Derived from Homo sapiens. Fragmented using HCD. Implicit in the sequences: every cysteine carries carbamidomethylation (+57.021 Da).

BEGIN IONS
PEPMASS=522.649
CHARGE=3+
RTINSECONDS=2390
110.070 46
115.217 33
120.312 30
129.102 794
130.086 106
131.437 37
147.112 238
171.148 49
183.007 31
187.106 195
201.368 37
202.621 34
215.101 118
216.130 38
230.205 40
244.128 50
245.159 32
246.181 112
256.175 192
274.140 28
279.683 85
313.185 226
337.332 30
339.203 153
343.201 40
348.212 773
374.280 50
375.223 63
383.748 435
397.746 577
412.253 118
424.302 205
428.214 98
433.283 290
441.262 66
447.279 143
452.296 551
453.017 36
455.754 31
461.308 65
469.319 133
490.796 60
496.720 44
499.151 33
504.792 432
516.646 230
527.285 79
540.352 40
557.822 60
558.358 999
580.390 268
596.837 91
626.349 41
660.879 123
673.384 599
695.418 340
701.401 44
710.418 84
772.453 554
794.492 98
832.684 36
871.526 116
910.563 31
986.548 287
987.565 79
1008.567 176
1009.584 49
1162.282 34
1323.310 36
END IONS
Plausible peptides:
- RVPVKDVVDPSKVK [high, 99%]
PTMs: none | Molecular formula: C70H124N20O20 | Calculated mass: 1564.9301 Da | Backbone bonds with an ion: 11 of 13 | Protein match: Filamin-B (FLNB, O75369) | Position in protein: 1412-1425 | Precursor neutral mass: 1564.925 Da
Assignments:
129.102 y1-18
130.086 y1-17
147.112 y1
187.106 internal DV-28
215.101 internal DV
244.128 internal KD
246.181 y2
256.175 b2
279.683 y5^2+
313.185 internal PSK
339.203 b6-18^2+
348.212 b6^2+
374.280 y3
397.746 b7^2+
412.253 internal PSKV
424.302 a4
428.214 internal DPSK
447.279 b8^2+
452.296 b4
461.308 y4
504.792 b9^2+
516.646 prec-18^3+
540.352 y5-18
557.822 y10^2+
558.358 y5
580.390 b5
596.837 b11^2+
660.879 b12^2+
673.384 y6
695.418 b6
701.401 b13-18^2+
710.418 b13^2+
772.453 y7
794.492 b7
871.526 y8
986.548 y9
1008.567 b9